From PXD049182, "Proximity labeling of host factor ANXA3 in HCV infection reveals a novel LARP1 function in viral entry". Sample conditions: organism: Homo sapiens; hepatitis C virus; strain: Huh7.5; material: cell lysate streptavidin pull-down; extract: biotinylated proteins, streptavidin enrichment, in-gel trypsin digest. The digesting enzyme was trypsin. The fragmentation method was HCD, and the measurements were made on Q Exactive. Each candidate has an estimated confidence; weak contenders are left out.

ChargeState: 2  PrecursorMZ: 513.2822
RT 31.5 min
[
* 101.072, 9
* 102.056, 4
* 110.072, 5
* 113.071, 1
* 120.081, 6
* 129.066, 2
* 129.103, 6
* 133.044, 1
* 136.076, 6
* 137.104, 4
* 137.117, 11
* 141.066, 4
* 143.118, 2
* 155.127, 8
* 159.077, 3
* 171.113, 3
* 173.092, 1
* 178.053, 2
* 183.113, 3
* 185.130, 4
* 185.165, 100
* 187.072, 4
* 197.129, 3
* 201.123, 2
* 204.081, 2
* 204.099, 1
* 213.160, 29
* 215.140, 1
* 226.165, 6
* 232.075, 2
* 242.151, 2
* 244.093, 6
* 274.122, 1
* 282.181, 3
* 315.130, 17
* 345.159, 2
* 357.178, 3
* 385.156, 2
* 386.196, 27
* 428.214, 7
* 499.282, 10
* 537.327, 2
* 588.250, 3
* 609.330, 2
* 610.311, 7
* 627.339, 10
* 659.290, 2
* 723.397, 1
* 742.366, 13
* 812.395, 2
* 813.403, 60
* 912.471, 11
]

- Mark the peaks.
  155.13 y1 +K(+8.01), 226.17 y2 +A, 386.20 y3 +C(+57.02), 499.28 y4 +L, 627.34 y5 +Q, 742.37 y6 +D, 813.40 y7 +A, 912.47 y8 +V, 213.16 b2 +IV, 137.12 y1-H2O, 610.31 y5-NH3, 185.17 a2, 143.12 VA-CO internal, 159.08 AD-CO internal, 171.11 VA internal, 187.07 AD internal, 204.08 C(+57.02)A-CO internal, 232.08 C(+57.02)A internal, 242.15 QL internal, 244.09 DQ internal, 274.12 LC(+57.02) internal, 315.13 ADQ internal, 345.16 LC(+57.02)A internal, 357.18 DQL internal, 428.21 ADQL internal, 101.07 imm. Q, 133.04 imm. C(cam)

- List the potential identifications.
  IVADQLC(+57.02)AK(+8.01)
Reliability: almost certain, 99%
Runners-up: none

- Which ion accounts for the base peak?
  m/z 185.165 is due to a2, that is, the first 2 residues (IV), charge 1+, minus CO.

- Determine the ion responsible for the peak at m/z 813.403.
  m/z 813.403 is identified as y7, representing the last 7 residues (ADQLCAK), charge 1+.